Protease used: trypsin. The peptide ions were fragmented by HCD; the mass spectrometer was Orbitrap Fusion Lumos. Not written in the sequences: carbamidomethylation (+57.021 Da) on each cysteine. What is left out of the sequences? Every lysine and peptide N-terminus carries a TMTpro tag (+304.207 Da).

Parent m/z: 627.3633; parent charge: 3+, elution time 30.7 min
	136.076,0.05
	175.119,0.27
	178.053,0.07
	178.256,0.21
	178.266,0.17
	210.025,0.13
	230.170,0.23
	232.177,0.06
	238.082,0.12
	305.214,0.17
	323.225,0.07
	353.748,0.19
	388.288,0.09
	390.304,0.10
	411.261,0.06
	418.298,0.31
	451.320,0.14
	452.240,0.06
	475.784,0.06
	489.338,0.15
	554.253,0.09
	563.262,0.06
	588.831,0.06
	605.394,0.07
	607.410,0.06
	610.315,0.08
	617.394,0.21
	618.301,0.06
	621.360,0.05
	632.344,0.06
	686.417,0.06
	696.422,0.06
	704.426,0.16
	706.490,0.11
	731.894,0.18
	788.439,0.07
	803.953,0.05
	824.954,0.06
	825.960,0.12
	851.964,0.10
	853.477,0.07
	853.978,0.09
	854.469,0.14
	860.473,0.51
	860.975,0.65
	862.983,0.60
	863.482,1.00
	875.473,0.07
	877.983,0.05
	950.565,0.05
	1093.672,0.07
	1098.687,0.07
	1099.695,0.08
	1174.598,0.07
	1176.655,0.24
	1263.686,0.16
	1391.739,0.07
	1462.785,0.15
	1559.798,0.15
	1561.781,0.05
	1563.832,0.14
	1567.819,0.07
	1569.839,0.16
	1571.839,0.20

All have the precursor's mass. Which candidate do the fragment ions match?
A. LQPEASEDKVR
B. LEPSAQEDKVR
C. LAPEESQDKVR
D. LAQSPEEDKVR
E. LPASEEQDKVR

Pick D, LAQSPEEDKVR. Number of matched b and y ions: 12 for A, 12 for B, 12 for C, 20 for D and 10 for E.

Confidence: secure, 99%
Assignments: y1 at 175.119; tag ion at 305.214; y3(2+) at 353.748; a1 at 390.304; y4(2+) at 411.261; b1 at 418.298; y5(2+) at 475.784; b2 at 489.338; y7(2+) at 588.831; b3 at 617.394; precursor-H2O(3+) at 621.360; y8(2+) at 632.344; b4-H2O at 686.417; b4 at 704.426; y3 at 706.490; y10(2+) at 731.894; b9(2+) at 803.953; b10(2+) at 853.477; b10(2+) isotope at 853.978; y5 at 950.565; b8 at 1174.598; y7 at 1176.655; y8 at 1263.686; y9 at 1391.739; y10 at 1462.785